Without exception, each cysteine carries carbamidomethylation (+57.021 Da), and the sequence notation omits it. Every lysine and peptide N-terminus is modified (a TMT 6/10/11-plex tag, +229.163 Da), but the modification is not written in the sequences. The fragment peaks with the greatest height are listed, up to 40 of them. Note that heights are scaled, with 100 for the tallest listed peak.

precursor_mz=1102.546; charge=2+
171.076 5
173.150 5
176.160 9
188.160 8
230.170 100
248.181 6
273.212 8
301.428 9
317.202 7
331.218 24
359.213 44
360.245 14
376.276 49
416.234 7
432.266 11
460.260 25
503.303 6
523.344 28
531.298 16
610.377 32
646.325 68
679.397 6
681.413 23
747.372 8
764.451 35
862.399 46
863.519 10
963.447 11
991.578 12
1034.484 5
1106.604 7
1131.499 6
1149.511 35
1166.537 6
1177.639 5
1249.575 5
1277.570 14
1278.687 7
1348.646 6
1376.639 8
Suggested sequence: ETADTDTADQVM(ox)ASFK (almost certain)
Modifications: oxidation on M12
Elemental formula: C87[13C]8H152N20[15N]2O35S
Calculated mass: 2203.0720 Da
Intensity explained: 88%
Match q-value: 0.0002
From protein: Alpha-actinin-1 (Actn1, Q7TPR4)
Residues: 819-834
Residues the ladder does not order: none
Annotation:
  230.170 intact tag
  331.218 a1
  359.213 b1
  376.276 y1
  432.266 a2
  460.260 b2
  503.303 a3
  523.344 y2
  531.298 b3
  610.377 y3
  646.325 b4
  681.413 y4
  747.372 b5
  764.451 y5-CH4SO
  862.399 b6
  863.519 y6-CH4SO
  963.447 b7
  991.578 y7-CH4SO
  1034.484 b8
  1106.604 y8-CH4SO
  1131.499 b9-H2O
  1149.511 b9
  1177.639 y9-CH4SO
  1249.575 a10
  1277.570 b10
  1278.687 y10-CH4SO
  1348.646 a11
  1376.639 b11

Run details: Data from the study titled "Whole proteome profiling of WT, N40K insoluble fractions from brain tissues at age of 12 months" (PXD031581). The sample analysed here came from Mus musculus. Sample details: run type: fraction series; material: hippocampus; time: 12 months of age; extract: RIPA-insoluble fraction (8 M urea, 2% SDS); tmt mix: wild type and N40K transgenic; fraction: 33. Enzymatic digestion was performed using trypsin. Mass spectrometer Q Exactive HF, fragmentation HCD.